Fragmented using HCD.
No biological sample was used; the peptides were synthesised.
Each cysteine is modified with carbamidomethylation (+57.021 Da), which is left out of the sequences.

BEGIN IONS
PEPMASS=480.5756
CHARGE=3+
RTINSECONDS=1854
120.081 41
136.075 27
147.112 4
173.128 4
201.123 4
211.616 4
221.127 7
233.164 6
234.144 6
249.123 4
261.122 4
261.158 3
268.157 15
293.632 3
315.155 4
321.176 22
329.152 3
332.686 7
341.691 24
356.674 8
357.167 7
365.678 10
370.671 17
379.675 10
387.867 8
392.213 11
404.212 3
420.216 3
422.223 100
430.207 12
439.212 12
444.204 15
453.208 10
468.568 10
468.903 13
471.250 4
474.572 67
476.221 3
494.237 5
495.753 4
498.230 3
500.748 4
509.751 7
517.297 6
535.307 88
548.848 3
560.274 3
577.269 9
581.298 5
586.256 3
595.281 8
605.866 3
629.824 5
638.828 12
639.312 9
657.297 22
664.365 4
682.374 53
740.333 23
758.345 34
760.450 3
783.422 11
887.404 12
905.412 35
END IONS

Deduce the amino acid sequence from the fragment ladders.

In neutral form, the 3+ precursor at m/z 480.5756 has a mass of 1438.705 Da.

Stepping through the y ions from the C-terminus, beginning from water plus a proton (19.018):
y1 147.112: +128.094 = K
y2 234.144: +87.032 = S
y3 321.176: +87.032 = S
y4 422.223: +101.047 = T
y5 535.307: +113.084 = L/I
y6 682.374: +147.067 = F
y7 783.422: +101.048 = T
From the last y ion up to MH+: 656.29 = a stretch of undetermined residues

b series from the N-terminal end, starting value H+ (1.007):
b2 261.122: +260.115 = perhaps L/I + M(+15.99), or P + Y (order unknown)
b ion 586.256: +325.134 = a stretch of undetermined residues
b ion 657.297: +71.041 = A
b ion 758.345: +101.048 = T
b ion 905.412: +147.067 = F

Combined: <260.115><325.134>ATFLTSSK. These steps give only the mass of each gap. Any L could be I.

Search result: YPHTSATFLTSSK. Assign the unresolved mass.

YP accounts for the 260.115 gap (calc. 260.116).
HTS accounts for the 325.134 gap (calc. 325.139).
Its calculated mass is 1438.709 Da, and the precursor gives 1438.705.

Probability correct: 0.99
Fragment annotation: 120.081 = immonium F | 136.075 = immonium Y | 147.112 = y1+ | 211.616 = y4++ | 221.127 = int. TF-CO | 233.164 = int. FL-CO | 234.144 = y2+ | 249.123 = int. TF | 261.122 = b2+ | 261.158 = int. FL | 268.157 = y5++ | 293.632 = b5++ | 321.176 = y3+ | 329.152 = b6++ | 332.686 = y6-H2O++ | 341.691 = y6++ | 370.671 = b7-H2O++ | 379.675 = b7++ | 392.213 = y7++ | 404.212 = y4-H2O+ | 422.223 = y4+ | 444.204 = b8-H2O++ | 453.208 = b8++ | 471.250 = y9++ | 474.572 = p-H2O+++ | 494.237 = int. PHTSA | 500.748 = b9-H2O++ | 509.751 = b9++ | 517.297 = y5-H2O+ | 535.307 = y5+ | 560.274 = b10++ | 581.298 = y11-H2O++ | 586.256 = b5+ | 595.281 = int. PHTSAT | 629.824 = y12-H2O++ | 638.828 = y12++ | 657.297 = b6+ | 664.365 = y6-H2O+ | 682.374 = y6+ | 740.333 = b7-H2O+ | 758.345 = b7+ | 783.422 = y7+ | 887.404 = b8-H2O+ | 905.412 = b8+